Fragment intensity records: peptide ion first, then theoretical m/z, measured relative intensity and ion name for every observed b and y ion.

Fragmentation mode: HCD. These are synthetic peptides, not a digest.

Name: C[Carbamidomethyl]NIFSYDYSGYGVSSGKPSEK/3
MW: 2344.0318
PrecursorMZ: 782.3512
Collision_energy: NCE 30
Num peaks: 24
147.113 47 y1
275.081 25 b2
388.165 33 b3
410.214 22 y8(2+)
460.240 100 y4
488.259 16 y10(2+)
535.233 12 b4
598.301 13 y12(2+)
641.817 26 y13(2+)
645.357 16 y6
723.349 34 y14(2+)
732.389 31 y7
780.862 34 y15(2+)
819.421 86 y8
862.394 53 y16(2+)
900.356 11 b7
905.910 79 y17(2+)
918.489 20 y9
975.511 69 y10
979.444 51 y18(2+)
1195.595 37 y12
1282.627 26 y13
1445.691 17 y14
1560.718 15 y15

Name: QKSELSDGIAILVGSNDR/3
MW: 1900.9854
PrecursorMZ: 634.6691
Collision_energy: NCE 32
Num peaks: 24
175.119 14 y1
290.146 2 y2
324.159 3 y6(2+)
404.189 4 y3
423.204 5 b8(2+)
479.746 7 b9(2+)
491.221 15 y4
515.264 16 b10(2+)
529.304 1 y10(2+)
548.242 100 y5
557.814 5 y11(2+)
571.806 5 b11(2+)
586.320 3 b5
628.348 5 b12(2+)
647.311 80 y6
760.395 53 y7
788.378 3 b7
845.400 13 b8
873.479 18 y8
944.516 13 y9
958.484 9 b9
1029.521 25 b10
1142.605 10 b11
1255.689 2 b12

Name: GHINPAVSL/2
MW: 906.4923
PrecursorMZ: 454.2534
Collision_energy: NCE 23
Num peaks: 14
132.102 23 y1
195.088 3 b2
219.134 100 y2
260.137 4 b5(2+)
295.656 21 b6(2+)
308.172 4 b3
318.202 6 y3
345.190 13 b7(2+)
388.706 13 b8(2+)
422.215 17 b4
486.292 2 y5
590.305 46 b6
689.373 95 b7
776.405 19 b8

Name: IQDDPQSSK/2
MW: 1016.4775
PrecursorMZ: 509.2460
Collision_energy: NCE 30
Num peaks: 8
147.113 12 y1
242.150 39 b2
321.177 13 y3
357.177 8 b3
452.704 13 y8(2+)
546.288 78 y5
776.342 100 y7
904.401 26 y8

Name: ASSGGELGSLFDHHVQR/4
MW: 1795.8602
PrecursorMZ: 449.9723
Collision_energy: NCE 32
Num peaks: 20
159.076 36 b2
175.119 55 y1
270.156 11 y4(2+)
303.178 26 y2
338.686 58 y5(2+)
360.151 5 b5
396.199 20 y6(2+)
399.204 5 y10(3+)
402.246 40 y3
469.733 61 y7(2+)
489.194 14 b6
526.275 38 y8(2+)
539.305 58 y4
569.791 37 y9(2+)
598.302 100 y10(2+)
654.844 31 y11(2+)
676.364 37 y5
776.387 9 y14(2+)
791.391 27 y6
938.459 17 y7

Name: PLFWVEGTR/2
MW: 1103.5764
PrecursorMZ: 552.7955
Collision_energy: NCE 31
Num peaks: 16
175.119 2 y1
211.144 45 b2
276.167 1 y2
333.188 10 y3
358.213 15 b3
374.193 1 y6(2+)
447.727 1 y7(2+)
462.231 14 y4
504.269 1 y8(2+)
544.292 5 b4
561.299 29 y5
643.360 1 b5
747.378 50 y6
772.403 1 b6
894.447 100 y7
1007.531 24 y8

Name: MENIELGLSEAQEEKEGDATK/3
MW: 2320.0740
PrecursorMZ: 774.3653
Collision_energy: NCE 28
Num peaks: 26
147.113 6 y1
248.160 3 y2
261.090 25 b2
319.198 7 y3
375.133 31 b3
434.225 100 y4
488.217 7 b4
491.246 4 y5
603.286 4 y11(2+)
617.260 6 b5
620.289 3 y6
667.807 3 y12(2+)
711.323 11 y13(2+)
748.384 3 y7
767.865 7 y14(2+)
787.365 3 b7
796.376 44 y15(2+)
852.918 31 y16(2+)
900.450 2 b8
917.439 42 y17(2+)
973.981 12 y18(2+)
1006.469 3 y9
1031.003 20 y19(2+)
1095.524 7 y20(2+)
1205.564 2 y11
1421.639 3 y13